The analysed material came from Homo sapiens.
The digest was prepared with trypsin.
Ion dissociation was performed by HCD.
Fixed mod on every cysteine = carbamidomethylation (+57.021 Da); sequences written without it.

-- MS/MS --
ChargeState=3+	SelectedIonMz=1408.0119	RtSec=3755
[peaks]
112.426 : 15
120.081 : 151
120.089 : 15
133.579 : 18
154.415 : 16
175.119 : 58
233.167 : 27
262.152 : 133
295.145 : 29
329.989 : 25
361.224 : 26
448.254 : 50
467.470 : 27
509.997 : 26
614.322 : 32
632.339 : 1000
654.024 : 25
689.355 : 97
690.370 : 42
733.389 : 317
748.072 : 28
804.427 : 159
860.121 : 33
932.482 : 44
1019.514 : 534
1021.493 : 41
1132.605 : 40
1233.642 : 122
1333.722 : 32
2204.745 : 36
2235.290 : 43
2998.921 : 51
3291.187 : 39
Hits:
* FFLESAGWDLQIALASFYEDGGDEDIVTISQATPSSVSR (fairly high)
Modified residues: none | Theoretical neutral mass: 4221.0066 Da | Precursor error: +1.7 ppm | Backbone bonds with an ion: 12 of 38 | From protein: NSFL1 cofactor p47 (NSFL1C, Q9UNZ2) | Location: 25-63 | Precursor neutral mass: 4221.014 Da
Annotated peaks: imm F at 120.081 | y1 at 175.119 | y2 at 262.152 | b2 at 295.145 | y3 at 361.224 | y4 at 448.254 | y6-18 at 614.322 | y6 at 632.339 | y7 at 733.389 | y8 at 804.427 | y9 at 932.482 | y10 at 1019.514 | y11 at 1132.605 | y12 at 1233.642